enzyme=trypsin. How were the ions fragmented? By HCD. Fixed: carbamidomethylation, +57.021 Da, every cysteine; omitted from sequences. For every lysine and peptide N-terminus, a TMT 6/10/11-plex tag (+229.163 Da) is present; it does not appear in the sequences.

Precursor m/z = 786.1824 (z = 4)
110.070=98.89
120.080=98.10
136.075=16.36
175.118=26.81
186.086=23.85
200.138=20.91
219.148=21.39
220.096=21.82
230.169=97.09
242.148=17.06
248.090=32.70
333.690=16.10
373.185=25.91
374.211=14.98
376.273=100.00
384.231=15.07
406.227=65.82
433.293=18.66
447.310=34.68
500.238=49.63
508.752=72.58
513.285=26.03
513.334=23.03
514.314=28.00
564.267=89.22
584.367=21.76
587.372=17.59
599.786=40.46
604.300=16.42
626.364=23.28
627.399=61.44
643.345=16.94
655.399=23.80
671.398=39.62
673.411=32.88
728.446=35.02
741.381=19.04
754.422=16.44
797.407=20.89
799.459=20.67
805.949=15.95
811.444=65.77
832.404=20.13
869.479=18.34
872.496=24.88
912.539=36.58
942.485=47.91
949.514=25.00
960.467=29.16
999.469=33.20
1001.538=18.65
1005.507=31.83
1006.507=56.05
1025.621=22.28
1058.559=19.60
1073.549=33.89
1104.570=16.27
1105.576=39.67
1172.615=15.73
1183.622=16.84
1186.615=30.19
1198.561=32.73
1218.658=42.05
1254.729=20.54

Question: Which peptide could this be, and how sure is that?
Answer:
* VQGLTGSEGQVFVENITQLLQSAHK (0.99)

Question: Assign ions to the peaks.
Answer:
* 376.27 = y1
* 513.33 = y2
* 584.37 = y3
* 671.40 = y4
* 799.46 = y5
* 912.54 = y6
* 1025.62 = y7
* 1254.73 = y9
* 805.95 = y12^2+
* 514.31 = b3
* 627.40 = b4
* 728.45 = b5
* 872.50 = b7
* 1001.54 = b8
* 1058.56 = b9
* 1186.62 = b10
* 110.07 = imm(H)
* 120.08 = imm(F)
* 230.17 = intact tag